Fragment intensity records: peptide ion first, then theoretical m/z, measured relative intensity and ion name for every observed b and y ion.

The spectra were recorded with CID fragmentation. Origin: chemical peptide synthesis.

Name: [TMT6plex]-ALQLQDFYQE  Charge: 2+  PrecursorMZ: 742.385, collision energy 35
m/z: 276.119 | I: 18.2 [y2]
m/z: 301.207 | I: 13.6 [b1]
m/z: 414.291 | I: 9.1 [b2]
m/z: 439.182 | I: 27.3 [y3]
m/z: 542.350 | I: 22.7 [b3]
m/z: 586.251 | I: 13.6 [y4]
m/z: 655.434 | I: 27.3 [b4]
m/z: 701.278 | I: 27.3 [y5]
m/z: 783.493 | I: 40.9 [b5]
m/z: 829.336 | I: 9.1 [y6]
m/z: 898.520 | I: 27.3 [b6]
m/z: 942.420 | I: 9.1 [y7]
m/z: 1045.588 | I: 100.0 [b7]
m/z: 1070.479 | I: 9.1 [y8]
m/z: 1208.651 | I: 72.7 [b8]

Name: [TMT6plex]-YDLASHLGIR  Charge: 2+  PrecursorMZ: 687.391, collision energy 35
m/z: 298.187 | I: 1.0 [y5++]
m/z: 341.703 | I: 2.0 [y6++]
m/z: 345.224 | I: 9.0 [y3]
m/z: 377.222 | I: 18.0 [y7++]
m/z: 393.234 | I: 27.0 [b1]
m/z: 433.764 | I: 6.0 [y8++]
m/z: 458.309 | I: 42.0 [y4]
m/z: 491.277 | I: 7.0 [y9++]
m/z: 508.260 | I: 90.0 [b2]
m/z: 515.282 | I: 4.0 [b7++]
m/z: 543.793 | I: 67.0 [b8++]
m/z: 595.367 | I: 21.0 [y5]
m/z: 600.335 | I: 16.0 [b9++]
m/z: 621.345 | I: 41.0 [b3]
m/z: 682.399 | I: 5.0 [y6]
m/z: 692.382 | I: 17.0 [b4]
m/z: 753.437 | I: 20.0 [y7]
m/z: 779.414 | I: 21.0 [b5]
m/z: 866.521 | I: 100.0 [y8]
m/z: 916.473 | I: 15.0 [b6]
m/z: 981.548 | I: 31.0 [y9]
m/z: 1029.557 | I: 10.0 [b7]
m/z: 1086.578 | I: 5.0 [b8]
m/z: 1199.662 | I: 22.0 [b9]

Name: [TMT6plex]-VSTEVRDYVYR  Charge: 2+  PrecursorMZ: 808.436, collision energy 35
m/z: 329.239 | I: 3.0 [b1]
m/z: 338.182 | I: 1.0 [y2]
m/z: 416.271 | I: 3.0 [b2]
m/z: 437.251 | I: 3.0 [y3]
m/z: 485.759 | I: 4.0 [y7++]
m/z: 508.782 | I: 8.0 [b7++]
m/z: 517.318 | I: 4.0 [b3]
m/z: 590.314 | I: 2.0 [b8++]
m/z: 600.314 | I: 100.0 [y4]
m/z: 639.848 | I: 5.0 [b9++]
m/z: 644.320 | I: 4.0 [y10++]
m/z: 646.361 | I: 26.0 [b4]
m/z: 715.341 | I: 17.0 [y5]
m/z: 721.380 | I: 32.0 [b10++]
m/z: 745.429 | I: 9.0 [b5]
m/z: 871.442 | I: 1.0 [y6]
m/z: 901.530 | I: 7.0 [b6]
m/z: 970.510 | I: 13.0 [y7]
m/z: 1016.557 | I: 80.0 [b7]
m/z: 1099.553 | I: 1.0 [y8]
m/z: 1179.621 | I: 2.0 [b8]
m/z: 1200.601 | I: 1.0 [y9]
m/z: 1278.689 | I: 3.0 [b9]
m/z: 1287.633 | I: 5.0 [y10]
m/z: 1441.752 | I: 37.0 [b10]

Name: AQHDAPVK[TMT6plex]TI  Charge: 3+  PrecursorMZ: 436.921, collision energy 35
m/z: 132.102 | I: 2.0 [y1]
m/z: 233.150 | I: 21.0 [y2]
m/z: 310.643 | I: 5.0 [b6++]
m/z: 360.177 | I: 21.0 [b7++]
m/z: 393.768 | I: 83.0 [y5++]
m/z: 429.287 | I: 4.0 [y6++]
m/z: 523.226 | I: 4.0 [b5]
m/z: 538.806 | I: 100.0 [b8++]
m/z: 555.329 | I: 1.0 [y8++]
m/z: 589.330 | I: 54.0 [b9++]
m/z: 590.407 | I: 23.0 [y3]

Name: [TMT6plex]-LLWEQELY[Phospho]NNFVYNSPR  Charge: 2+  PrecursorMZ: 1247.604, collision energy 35
m/z: 359.204 | I: 7.0 [y3]
m/z: 456.338 | I: 48.0 [b2]
m/z: 473.247 | I: 26.0 [y4]
m/z: 555.770 | I: 2.0 [y9++]
m/z: 636.310 | I: 86.0 [y5]
m/z: 642.418 | I: 61.0 [b3]
m/z: 677.285 | I: 3.0 [y10++]
m/z: 733.827 | I: 9.0 [y11++]
m/z: 735.378 | I: 49.0 [y6]
m/z: 771.460 | I: 95.0 [b4]
m/z: 798.348 | I: 4.0 [y12++]
m/z: 862.377 | I: 5.0 [y13++]
m/z: 882.447 | I: 39.0 [y7]
m/z: 899.519 | I: 54.0 [b5]
m/z: 926.899 | I: 8.0 [y14++]
m/z: 996.490 | I: 43.0 [y8]
m/z: 1019.938 | I: 8.0 [y15++]
m/z: 1028.561 | I: 100.0 [b6]
m/z: 1076.480 | I: 15.0 [y16++]
m/z: 1110.533 | I: 71.0 [y9]
m/z: 1141.646 | I: 92.0 [b7]
m/z: 1353.562 | I: 61.0 [y10]
m/z: 1384.675 | I: 44.0 [b8]
m/z: 1466.646 | I: 60.0 [y11]
m/z: 1498.718 | I: 37.0 [b9]
m/z: 1595.689 | I: 10.0 [y12]
m/z: 1612.761 | I: 21.0 [b10]
m/z: 1723.748 | I: 2.0 [y13]
m/z: 1759.829 | I: 25.0 [b11]
m/z: 1852.790 | I: 12.0 [y14]
m/z: 1858.898 | I: 45.0 [b12]

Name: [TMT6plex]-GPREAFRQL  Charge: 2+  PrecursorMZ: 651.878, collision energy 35
m/z: 260.160 | I: 2.0 [y2]
m/z: 287.192 | I: 9.0 [b1]
m/z: 317.687 | I: 3.0 [y5++]
m/z: 335.198 | I: 2.0 [b4++]
m/z: 370.716 | I: 3.0 [b5++]
m/z: 382.208 | I: 2.0 [y6++]
m/z: 384.244 | I: 1.0 [b2]
m/z: 416.262 | I: 4.0 [y3]
m/z: 444.250 | I: 6.0 [b6++]
m/z: 508.785 | I: 13.0 [y8++]
m/z: 522.301 | I: 100.0 [b7++]
m/z: 540.346 | I: 12.0 [b3]
m/z: 563.330 | I: 12.0 [y4]
m/z: 586.330 | I: 35.0 [b8++]
m/z: 634.367 | I: 70.0 [y5]
m/z: 669.388 | I: 18.0 [b4]
m/z: 740.425 | I: 4.0 [b5]
m/z: 763.410 | I: 11.0 [y6]
m/z: 887.494 | I: 10.0 [b6]
m/z: 1016.564 | I: 2.0 [y8]
m/z: 1043.595 | I: 3.0 [b7]

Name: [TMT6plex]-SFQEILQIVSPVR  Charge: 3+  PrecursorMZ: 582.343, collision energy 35
m/z: 335.716 | I: 1.4 [y6++]
m/z: 371.240 | I: 35.2 [y3]
m/z: 399.745 | I: 9.9 [y7++]
m/z: 456.287 | I: 7.0 [y8++]
m/z: 458.272 | I: 90.2 [y4]
m/z: 512.829 | I: 4.2 [y9++]
m/z: 557.341 | I: 100.0 [y5]
m/z: 592.329 | I: 2.8 [b3]
m/z: 670.425 | I: 22.5 [y6]
m/z: 721.372 | I: 9.9 [b4]
m/z: 798.483 | I: 18.3 [y7]
m/z: 834.456 | I: 31.0 [b5]
m/z: 911.567 | I: 2.8 [y8]
m/z: 947.540 | I: 8.5 [b6]
m/z: 1075.599 | I: 7.0 [b7]

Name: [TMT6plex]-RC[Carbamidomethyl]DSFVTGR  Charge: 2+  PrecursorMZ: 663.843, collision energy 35
m/z: 232.140 | I: 9.1 [y2]
m/z: 290.166 | I: 3.0 [y5++]
m/z: 333.188 | I: 21.2 [y3]
m/z: 386.271 | I: 100.0 [b1]
m/z: 391.196 | I: 6.1 [y7++]
m/z: 432.257 | I: 18.2 [y4]
m/z: 448.218 | I: 30.3 [b5++]
m/z: 471.211 | I: 6.1 [y8++]
m/z: 497.753 | I: 45.5 [b6++]
m/z: 546.302 | I: 27.3 [b2]
m/z: 548.276 | I: 45.5 [b7++]
m/z: 576.787 | I: 75.8 [b8++]
m/z: 579.325 | I: 39.4 [y5]
m/z: 666.357 | I: 39.4 [y6]
m/z: 748.361 | I: 18.2 [b4]
m/z: 781.384 | I: 45.5 [y7]
m/z: 895.429 | I: 24.2 [b5]
m/z: 941.415 | I: 81.8 [y8]
m/z: 994.498 | I: 33.3 [b6]
m/z: 1095.545 | I: 18.2 [b7]
m/z: 1152.567 | I: 69.7 [b8]

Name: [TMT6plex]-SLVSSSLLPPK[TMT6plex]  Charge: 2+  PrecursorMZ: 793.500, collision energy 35
m/z: 317.202 | I: 3.0 [b1]
m/z: 376.276 | I: 43.0 [y1]
m/z: 430.286 | I: 7.0 [b2]
m/z: 473.328 | I: 12.0 [y2]
m/z: 529.355 | I: 12.0 [b3]
m/z: 570.381 | I: 99.0 [y3]
m/z: 616.387 | I: 7.0 [b4]
m/z: 683.465 | I: 17.0 [y4]
m/z: 703.419 | I: 7.0 [b5]
m/z: 883.581 | I: 4.0 [y6]
m/z: 903.535 | I: 36.0 [b7]
m/z: 970.613 | I: 3.0 [y7]
m/z: 1016.619 | I: 100.0 [b8]
m/z: 1057.646 | I: 8.0 [y8]
m/z: 1113.672 | I: 1.0 [b9]
m/z: 1156.714 | I: 3.0 [y9]
m/z: 1269.798 | I: 1.0 [y10]

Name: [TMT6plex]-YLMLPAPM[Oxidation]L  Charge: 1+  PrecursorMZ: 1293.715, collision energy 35
m/z: 376.190 | I: 3.0 [y3]
m/z: 393.234 | I: 5.0 [b1]
m/z: 506.318 | I: 16.0 [b2]
m/z: 544.280 | I: 6.0 [y5]
m/z: 637.358 | I: 39.0 [b3]
m/z: 657.364 | I: 4.0 [y6]
m/z: 750.442 | I: 100.0 [b4]
m/z: 788.404 | I: 1.0 [y7]
m/z: 847.495 | I: 6.0 [b5]
m/z: 901.489 | I: 2.0 [y8]
m/z: 918.532 | I: 57.0 [b6]
m/z: 1162.620 | I: 6.0 [b8]